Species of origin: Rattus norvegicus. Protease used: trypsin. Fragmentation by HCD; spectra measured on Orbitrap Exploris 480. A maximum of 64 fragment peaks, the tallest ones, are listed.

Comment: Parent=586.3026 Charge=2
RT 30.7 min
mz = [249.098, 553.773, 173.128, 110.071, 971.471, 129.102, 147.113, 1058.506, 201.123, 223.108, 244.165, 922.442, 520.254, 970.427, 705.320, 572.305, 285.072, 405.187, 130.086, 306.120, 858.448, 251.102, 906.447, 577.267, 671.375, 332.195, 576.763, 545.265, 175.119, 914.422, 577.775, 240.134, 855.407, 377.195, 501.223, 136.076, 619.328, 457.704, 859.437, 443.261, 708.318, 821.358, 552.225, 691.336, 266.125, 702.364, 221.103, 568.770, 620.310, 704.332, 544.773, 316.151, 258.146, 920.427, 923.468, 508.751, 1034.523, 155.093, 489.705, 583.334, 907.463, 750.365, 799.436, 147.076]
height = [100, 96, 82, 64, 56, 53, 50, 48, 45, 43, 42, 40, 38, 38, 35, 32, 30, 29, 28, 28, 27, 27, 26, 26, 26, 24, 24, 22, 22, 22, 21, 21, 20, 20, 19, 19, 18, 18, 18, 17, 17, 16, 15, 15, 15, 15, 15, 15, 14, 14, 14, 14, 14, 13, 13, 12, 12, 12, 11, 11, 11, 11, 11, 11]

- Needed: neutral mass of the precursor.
  1170.591 Da, calculated as (m/z − 1.00728) × 2.

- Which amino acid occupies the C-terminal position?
  Lysine (K)

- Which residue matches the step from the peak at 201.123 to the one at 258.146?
  The peaks are 57.023 apart, matching glycine (G) with residue mass 57.021.

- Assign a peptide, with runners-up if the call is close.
  LSGDQVEAGAPK, probability 0.99

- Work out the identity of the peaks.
  - 129.102: y1-H2O
- 130.086: y1-NH3
- 147.113: y1
- 173.128: a2
- 201.123: b2
- 240.134: b3-H2O
- 244.165: y2
- 258.146: b3
- 443.261: y5
- 501.223: b5
- 572.305: y6
- 671.375: y7
- 799.436: y8
- 971.471: y10
- 1058.506: y11

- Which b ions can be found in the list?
  b2, b3 and b5.

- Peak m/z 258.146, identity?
  At m/z 258.146 the ion is b3, which denotes the first 3 residues (LSG), charge 1+.

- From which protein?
  Treacher Collins Franceschetti syndrome 1, homolog (Predicted), isoform CRA_a (Tcof1_predicted, A6IXE0), residues 1227 to 1238; number of other genes with the same peptide: 1.